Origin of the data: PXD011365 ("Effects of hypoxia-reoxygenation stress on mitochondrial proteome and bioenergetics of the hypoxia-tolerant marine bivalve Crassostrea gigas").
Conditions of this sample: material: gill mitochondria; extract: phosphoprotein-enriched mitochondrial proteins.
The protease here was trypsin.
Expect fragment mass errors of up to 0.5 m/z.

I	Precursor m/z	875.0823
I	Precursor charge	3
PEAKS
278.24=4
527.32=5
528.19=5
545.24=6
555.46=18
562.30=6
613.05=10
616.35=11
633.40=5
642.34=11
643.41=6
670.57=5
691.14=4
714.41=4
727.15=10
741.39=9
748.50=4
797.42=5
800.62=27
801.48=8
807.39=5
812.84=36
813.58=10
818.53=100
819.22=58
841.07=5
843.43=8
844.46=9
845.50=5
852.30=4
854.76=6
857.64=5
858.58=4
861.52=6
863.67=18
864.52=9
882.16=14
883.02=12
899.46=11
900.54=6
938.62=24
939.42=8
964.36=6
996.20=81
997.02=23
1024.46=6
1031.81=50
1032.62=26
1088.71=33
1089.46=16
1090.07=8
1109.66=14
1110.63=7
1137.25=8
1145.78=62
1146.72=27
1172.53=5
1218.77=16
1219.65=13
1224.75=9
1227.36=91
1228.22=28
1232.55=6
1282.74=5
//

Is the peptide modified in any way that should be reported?
Yes, the following: oxidation on M10.

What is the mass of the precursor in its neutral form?
2622.225 Da, found by subtracting 1.00728 from the m/z and multiplying the difference by 3.

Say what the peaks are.
527.32	y5+
642.34	y6+
741.39	y7+
899.46	y9+
1109.66	y11+
555.46	y11++
1224.75	y12+
613.05	y12++
670.57	y13++
727.15	y14++
800.62	y15++
882.16	y16++
938.62	y17++
996.20	y18++
1031.81	y19++
1088.71	y20++
1145.78	y21++
1227.36	y22++
818.53	y22+++
562.30	b5+
633.40	b6+
748.50	b7+
861.52	b8+
1024.46	b9+
545.24	b5-NH3+
616.35	b6-NH3+
843.43	b8-H2O+
844.46	b8-NH3+
797.42	b14-H2O++
845.50	b8-NH3+ isotope
900.54	y9+ isotope
1110.63	y11+ isotope

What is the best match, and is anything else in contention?
AVYNNADIYM(ox)LDDPLSAVDSHVGK
Assignment confidence: near certain

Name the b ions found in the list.
b5, b6, b7, b8 and b9.

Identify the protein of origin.
ABC-type glutathione-S-conjugate transporter (A0A8W8KS48), residues 797 to 820; the same sequence is also encoded elsewhere (other genes: 1).

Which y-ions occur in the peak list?
y5, y6, y7, y9, y11, y12, y13, y14, y15, y16, y17, y18, y19, y20, y21 and y22.

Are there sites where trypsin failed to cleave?
There are none.